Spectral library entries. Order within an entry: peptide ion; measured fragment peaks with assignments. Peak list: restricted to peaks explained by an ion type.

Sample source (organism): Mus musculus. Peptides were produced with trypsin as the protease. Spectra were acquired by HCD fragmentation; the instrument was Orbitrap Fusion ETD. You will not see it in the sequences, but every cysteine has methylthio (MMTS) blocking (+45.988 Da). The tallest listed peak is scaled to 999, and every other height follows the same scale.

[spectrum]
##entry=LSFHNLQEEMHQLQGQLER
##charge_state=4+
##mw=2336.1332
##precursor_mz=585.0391
idx;mass/charge;Rel. Int.;ion
1;120.0806;999;imm(F)
2;173.1281;652;a2
3;175.1189;921;y1
4;183.1125;247;b2-H2O
5;201.1232;743;b2
6;304.1620;226;y2
7;357.1778;315;y6-NH3++
8;371.1931;359;int LQE
9;417.2503;286;y3
10;599.2938;316;b5
11;602.3281;803;y5
12;730.3864;538;y6
13;747.8475;261;b12++
14;749.3693;227;y12++
15;804.3859;309;b13++
16;804.8859;400;y13-NH3++
17;843.4671;839;y7
18;926.9506;210;y15++
19;971.5311;640;y8
20;1108.5684;222;y9
Probability: 0.99